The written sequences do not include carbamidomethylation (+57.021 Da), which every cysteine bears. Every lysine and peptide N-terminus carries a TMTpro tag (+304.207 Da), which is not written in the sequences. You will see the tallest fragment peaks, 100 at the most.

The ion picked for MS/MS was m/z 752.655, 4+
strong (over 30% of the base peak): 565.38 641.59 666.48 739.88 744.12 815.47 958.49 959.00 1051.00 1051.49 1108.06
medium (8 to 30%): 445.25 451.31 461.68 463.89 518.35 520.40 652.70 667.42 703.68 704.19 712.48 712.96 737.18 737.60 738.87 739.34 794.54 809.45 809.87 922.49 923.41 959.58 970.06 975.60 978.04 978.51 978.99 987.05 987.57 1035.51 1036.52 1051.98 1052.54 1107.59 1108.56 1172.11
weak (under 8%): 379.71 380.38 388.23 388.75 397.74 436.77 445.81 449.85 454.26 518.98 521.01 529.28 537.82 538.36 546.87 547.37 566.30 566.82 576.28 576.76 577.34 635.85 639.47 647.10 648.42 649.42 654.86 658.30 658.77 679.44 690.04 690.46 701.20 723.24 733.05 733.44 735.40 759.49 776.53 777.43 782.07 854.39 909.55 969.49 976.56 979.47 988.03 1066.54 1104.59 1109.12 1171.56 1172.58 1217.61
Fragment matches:
y1	451.31
y6++ or b7++	518.35
y2	565.38
y2 M+1	566.30
b3	576.28
y3-H2O	648.42
y3-NH3	649.42
y3	666.48
y3 M+1	667.42
y4	794.54
b6	922.49
b6 M+1	923.41
b14++	958.49
b15-H2O++ or y14-H2O++	978.04
b15++ or y14++	987.05
b7	1035.51
b7 M+1	1036.52
b16++	1051.49
b17++	1108.06
b18++	1171.56
Sequence: AAECADLPLTWHFVGQLQTNK
P(correct): 0.99
Chemical formula: C123[13C]14H213N31[15N]4O38S
Calculated monoisotopic mass: 3006.5883 Da
Explained intensity: 29%
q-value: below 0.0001
Source protein: Pyridoxal phosphate homeostasis protein (KY5_2060c, A0A291Q6A5)
Organism: Streptomyces formicae
Measured neutral mass: 3006.591 Da
Residues the ladder does not order: A1-E3, C4-D6, P8-V14, G15-Q16

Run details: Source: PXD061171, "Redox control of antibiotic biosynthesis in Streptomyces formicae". The sample was obtained from Streptomyces formicae. Sample details: material: whole-cell biomass; medium: SFM agar; time: 5 days growth. Enzyme: trypsin. The measurements used Orbitrap Eclipse as the mass spectrometer and CID for fragmentation. The fragment scans are low resolution (about ±0.5 m/z).